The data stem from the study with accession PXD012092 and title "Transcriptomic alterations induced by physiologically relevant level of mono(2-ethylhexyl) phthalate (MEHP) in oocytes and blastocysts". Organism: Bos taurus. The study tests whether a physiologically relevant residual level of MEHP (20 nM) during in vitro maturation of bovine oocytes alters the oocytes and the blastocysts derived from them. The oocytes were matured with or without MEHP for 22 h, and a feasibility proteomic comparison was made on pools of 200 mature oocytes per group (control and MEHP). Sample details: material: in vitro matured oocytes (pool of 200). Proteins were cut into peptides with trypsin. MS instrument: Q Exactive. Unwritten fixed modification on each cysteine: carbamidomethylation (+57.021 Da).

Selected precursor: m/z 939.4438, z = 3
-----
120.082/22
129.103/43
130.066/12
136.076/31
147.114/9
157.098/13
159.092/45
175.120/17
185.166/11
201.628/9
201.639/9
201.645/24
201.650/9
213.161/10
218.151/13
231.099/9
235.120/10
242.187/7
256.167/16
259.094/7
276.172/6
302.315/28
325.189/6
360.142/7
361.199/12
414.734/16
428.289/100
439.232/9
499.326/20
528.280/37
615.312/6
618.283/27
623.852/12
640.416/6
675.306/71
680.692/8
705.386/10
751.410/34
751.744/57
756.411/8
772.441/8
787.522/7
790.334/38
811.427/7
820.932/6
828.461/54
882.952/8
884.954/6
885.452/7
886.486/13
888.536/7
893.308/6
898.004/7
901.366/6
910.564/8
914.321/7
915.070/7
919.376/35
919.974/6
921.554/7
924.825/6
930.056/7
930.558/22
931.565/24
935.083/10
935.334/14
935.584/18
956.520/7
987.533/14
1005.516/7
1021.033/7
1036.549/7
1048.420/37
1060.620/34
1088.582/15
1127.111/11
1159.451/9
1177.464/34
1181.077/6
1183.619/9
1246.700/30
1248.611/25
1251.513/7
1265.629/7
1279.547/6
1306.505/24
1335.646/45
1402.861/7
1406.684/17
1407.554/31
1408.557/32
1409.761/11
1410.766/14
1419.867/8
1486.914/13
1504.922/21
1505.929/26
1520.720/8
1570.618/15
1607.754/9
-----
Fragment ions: imm Y (136.076) | imm W (159.092) | y1 (175.120) | b2 (242.187) | int. TEE (360.142) | y2 (361.199) | y4 (618.283) | b11^2 (623.852) | y5 (675.306) | b12^2 (705.386) | b7 (787.522) | y6 (790.334) | b14-18^2 (811.427) | b15^2 (884.954) | b15^2 iso1 (885.452) | y7-18 (901.366) | y7 (919.376) | y8 (1048.420) | b10 (1060.620) | y9-18 (1159.451) | y9 (1177.464) | b11 (1246.700) | y21-17^2 (1279.547) | y10 (1306.505) | y11 (1407.554) | y11 iso1 (1408.557) | b12 (1409.761) | b12 iso1 (1410.766) | y12 (1570.618)
Potential peptides:
1. LKPHVVISDAWYTEEEEDGPCWR [very high, 99%]
Modified residues: only the fixed ones
Elemental formula: C126H182N32O40S
Mass error: +6.5 ppm
Intensity explained: 36%
Bond coverage: 14 of 22
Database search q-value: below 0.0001
From protein: NACHT, LRR and PYD domains-containing protein 5 (NLRP5, Q647I9)
Order not shown by the fragments: L1-K2, P3-I7, S8-A10, P20-C21